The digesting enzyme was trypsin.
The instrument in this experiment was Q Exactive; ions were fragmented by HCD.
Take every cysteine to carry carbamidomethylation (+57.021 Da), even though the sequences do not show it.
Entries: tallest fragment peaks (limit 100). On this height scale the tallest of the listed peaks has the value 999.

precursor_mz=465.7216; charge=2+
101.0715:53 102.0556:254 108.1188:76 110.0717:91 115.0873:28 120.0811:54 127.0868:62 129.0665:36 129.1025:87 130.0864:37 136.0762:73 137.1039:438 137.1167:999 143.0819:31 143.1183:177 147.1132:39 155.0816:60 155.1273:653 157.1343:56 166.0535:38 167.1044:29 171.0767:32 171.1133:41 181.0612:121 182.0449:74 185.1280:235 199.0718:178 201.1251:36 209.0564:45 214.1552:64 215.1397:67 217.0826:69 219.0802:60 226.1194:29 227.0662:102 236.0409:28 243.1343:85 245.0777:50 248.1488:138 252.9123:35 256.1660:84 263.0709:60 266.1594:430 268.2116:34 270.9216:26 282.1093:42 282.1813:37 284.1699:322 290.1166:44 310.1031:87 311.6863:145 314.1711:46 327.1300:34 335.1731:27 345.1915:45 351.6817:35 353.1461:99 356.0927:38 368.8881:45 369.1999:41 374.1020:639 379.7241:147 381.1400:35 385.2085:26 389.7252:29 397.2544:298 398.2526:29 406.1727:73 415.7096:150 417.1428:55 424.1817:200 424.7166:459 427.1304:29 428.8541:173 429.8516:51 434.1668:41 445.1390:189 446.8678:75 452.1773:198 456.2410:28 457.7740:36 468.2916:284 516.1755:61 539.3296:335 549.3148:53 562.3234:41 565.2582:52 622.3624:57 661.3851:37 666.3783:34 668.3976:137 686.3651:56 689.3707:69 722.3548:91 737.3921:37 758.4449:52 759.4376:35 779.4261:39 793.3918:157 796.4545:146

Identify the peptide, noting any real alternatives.
EDM(ox)AALEK(+8) (very high)

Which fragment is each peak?
137.1167 = y1-H2O | 155.1273 = y1 | 374.1020 = b3-H2O | 266.1594 = y2-H2O | 539.3296 = y5 | 284.1699 = y2 | 397.2544 = y3 | 468.2916 = y4 | 102.0556 = a1 | 445.1390 = b4-H2O | 227.0662 = b2-H2O | 256.1660 = internal-AAL | 217.0826 = a2 | 516.1755 = b5-H2O | 622.3624 = y6-CH4SO | 686.3651 = y6 | 245.0777 = b2 | 314.1711 = internal-ALE | 290.1166 = internal-M(ox)AA | 737.3921 = y7-CH4SO | 335.1731 = y6-NH3 2+ | 385.2085 = internal-AALE

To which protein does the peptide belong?
Tubulin alpha-1A chain (TUBA1A, Q71U36, Homo sapiens), residues 423 to 430; it is shared, with other genes numbering 3.

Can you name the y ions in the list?
y1, y2, y3, y4, y5 and y6.